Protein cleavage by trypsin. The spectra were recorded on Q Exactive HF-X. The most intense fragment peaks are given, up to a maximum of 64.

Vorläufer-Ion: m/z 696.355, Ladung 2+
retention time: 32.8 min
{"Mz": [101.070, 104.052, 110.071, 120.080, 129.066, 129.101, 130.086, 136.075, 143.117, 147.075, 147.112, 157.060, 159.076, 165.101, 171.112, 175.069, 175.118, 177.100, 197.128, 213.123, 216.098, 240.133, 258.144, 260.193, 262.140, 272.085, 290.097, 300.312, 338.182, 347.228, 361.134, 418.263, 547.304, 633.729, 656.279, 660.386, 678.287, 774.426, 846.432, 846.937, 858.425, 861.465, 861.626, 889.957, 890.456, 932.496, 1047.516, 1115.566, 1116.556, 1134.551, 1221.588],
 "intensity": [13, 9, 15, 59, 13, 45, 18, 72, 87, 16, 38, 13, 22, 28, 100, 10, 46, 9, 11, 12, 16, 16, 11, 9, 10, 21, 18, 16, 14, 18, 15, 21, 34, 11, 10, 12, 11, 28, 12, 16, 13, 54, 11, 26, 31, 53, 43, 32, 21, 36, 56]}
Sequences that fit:
#1 VASSDASNIEASIK (firm)
Mods: none; Monoisotopic mass: 1390.6940 Da; Share of listed intensity explained: 61%; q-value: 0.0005; Order not fixed by the main ion series: V1-A2
Annotation: {"b2+": 171.11, "a2+": 143.12, "y12+": 1221.59, "y8+": 861.47, "y9+": 932.50, "y1-H2O+": 129.10, "y10+": 1047.52, "y1+": 147.11, "y11+": 1134.55, "y5+": 547.30, "y7+": 774.43, "int. AS": 159.08, "int. SSD-H2O": 272.09, "y4+": 418.26, "y11-H2O+": 1116.56, "int. SSD": 290.10, "y3+": 347.23, "y1-NH3+": 130.09, "b3-H2O+": 240.13, "int. SS-CO": 147.08, "int. ASSD": 361.13, "int. SS-H2O": 157.06, "y6+": 660.39, "b3+": 258.14, "int. SS": 175.07, "y2+": 260.19}